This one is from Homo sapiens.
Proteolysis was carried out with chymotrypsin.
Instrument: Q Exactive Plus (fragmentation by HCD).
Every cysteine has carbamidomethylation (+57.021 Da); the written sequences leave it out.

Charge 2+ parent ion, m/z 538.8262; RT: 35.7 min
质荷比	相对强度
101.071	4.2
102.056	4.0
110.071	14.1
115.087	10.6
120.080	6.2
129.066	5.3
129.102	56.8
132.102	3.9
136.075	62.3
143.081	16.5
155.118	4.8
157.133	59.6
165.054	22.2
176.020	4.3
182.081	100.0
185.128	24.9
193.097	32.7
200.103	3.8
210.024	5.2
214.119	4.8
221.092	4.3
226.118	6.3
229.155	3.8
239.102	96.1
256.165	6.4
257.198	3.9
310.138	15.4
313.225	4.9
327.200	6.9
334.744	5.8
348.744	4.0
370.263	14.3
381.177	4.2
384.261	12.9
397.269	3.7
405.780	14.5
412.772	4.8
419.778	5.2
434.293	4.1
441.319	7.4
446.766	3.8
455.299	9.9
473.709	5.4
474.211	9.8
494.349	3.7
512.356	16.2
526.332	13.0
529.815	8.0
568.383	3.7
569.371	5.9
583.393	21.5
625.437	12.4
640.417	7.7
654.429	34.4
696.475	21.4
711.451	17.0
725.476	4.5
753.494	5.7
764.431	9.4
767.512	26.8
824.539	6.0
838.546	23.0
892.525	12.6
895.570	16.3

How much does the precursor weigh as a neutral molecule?
Multiplying (m/z − 1.00728) by 2 gives a neutral mass of 1075.638 Da.

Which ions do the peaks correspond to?
182.081 (y(1)), 239.102 (y(2)), 310.138 (y(3)), 381.177 (y(4)), 764.431 (y(8)), 892.525 (y(9)), 446.766 (y(9)++), 185.128 (b(2)), 313.225 (b(3)), 441.319 (b(4)), 512.356 (b(5)), 625.437 (b(6)), 696.475 (b(7)), 348.744 (b(7)++), 767.512 (b(8)), 384.261 (b(8)++), 838.546 (b(9)), 419.778 (b(9)++), 895.570 (b(10)), 221.092 (y(2)-H2O), 494.349 (b(5)-H2O), 157.133 (a(2)), 529.815 (prec-H2O++), 101.071 (AG-CO internal), 115.087 (AA-CO internal), 129.066 (AG internal), 143.081 (AA internal), 200.103 (AAG internal), 214.119 (AAA internal), 256.165 (ALA internal), 257.198 (KK internal), 327.200 (ALAA internal), 136.075 (immonium Y)

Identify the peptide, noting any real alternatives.
ALKKALAAAGY
Confidence in the match: very high, 99%
Other contenders: n/a

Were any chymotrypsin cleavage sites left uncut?
2 missed, following L2 and L6.